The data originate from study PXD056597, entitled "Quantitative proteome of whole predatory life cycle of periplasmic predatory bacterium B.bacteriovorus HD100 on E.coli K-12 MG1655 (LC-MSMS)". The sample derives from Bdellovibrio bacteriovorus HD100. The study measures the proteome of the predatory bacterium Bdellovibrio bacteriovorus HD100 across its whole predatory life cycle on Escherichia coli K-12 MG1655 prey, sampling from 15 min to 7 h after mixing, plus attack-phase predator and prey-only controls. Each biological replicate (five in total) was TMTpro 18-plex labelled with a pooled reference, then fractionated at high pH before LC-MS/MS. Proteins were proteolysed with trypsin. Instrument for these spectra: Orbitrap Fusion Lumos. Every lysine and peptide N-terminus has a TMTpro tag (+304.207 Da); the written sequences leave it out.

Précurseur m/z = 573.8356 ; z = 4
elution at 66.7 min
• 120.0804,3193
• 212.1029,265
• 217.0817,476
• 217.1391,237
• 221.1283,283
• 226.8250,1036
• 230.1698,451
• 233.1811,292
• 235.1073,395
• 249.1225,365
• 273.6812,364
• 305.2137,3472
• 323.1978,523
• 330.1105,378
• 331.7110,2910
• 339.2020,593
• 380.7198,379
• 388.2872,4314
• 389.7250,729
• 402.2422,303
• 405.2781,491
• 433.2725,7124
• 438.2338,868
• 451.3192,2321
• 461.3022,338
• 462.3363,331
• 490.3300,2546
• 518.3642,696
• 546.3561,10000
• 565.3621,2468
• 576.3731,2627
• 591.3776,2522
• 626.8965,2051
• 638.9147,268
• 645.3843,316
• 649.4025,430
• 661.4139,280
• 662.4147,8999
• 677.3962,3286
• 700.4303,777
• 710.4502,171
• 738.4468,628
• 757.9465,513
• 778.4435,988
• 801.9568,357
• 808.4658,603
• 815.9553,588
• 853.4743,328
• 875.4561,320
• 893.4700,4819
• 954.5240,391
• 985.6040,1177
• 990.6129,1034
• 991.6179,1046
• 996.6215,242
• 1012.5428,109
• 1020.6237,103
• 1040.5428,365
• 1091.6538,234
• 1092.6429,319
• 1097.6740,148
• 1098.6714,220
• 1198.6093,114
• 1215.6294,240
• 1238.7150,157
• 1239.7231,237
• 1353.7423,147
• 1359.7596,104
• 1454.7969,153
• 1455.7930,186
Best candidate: QLMTDFTGKPNK
Confidence: almost certain
PTMs: only the fixed ones
Elemental formula: C84[13C]21H173N19[15N]6O28S
Calculated monoisotopic mass: 2291.3129 Da
Mass error: +0.2 ppm
Explained intensity: 79%
Backbone bonds with an ion: 11 of 11
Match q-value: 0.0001
Source protein: S1/P1 Nuclease (Bd0441, Q6MQM4)
Species: Bdellovibrio bacteriovorus
Neutral mass: 2291.313 Da
Residues whose order the peaks leave open: none
Fragment annotation: y1 +K = 451.3192, y2 +N = 565.3621, y3 +P = 662.4147, y3++ = 331.7110, y5++ +GK = 576.3731, y6++ +T = 626.8965, y7++ +F = 700.4303, y8++ +D = 757.9465, y9++ +T = 808.4658, b1 +Q = 433.2725, b2 +L = 546.3561, b3 +M = 677.3962, b4 +T = 778.4435, b5 +D = 893.4700, b6 +F = 1040.5428, b8 +TG = 1198.6093, b9++ +K = 815.9553, y3-NH3 = 645.3843, y3-NH3++ = 323.1978, b5-H2O = 875.4561, a1 = 405.2781, a2 = 518.3642, a3 = 649.4025, a6 = 1012.5428, internal PN = 212.1029, internal TD = 217.0817, internal FT-CO = 221.1283, internal FT = 249.1225, internal GK-CO = 462.3363, internal GK = 490.3300, internal TGK = 591.3776, internal FTGK = 738.4468, imm. F = 120.0804, intact tag = 305.2137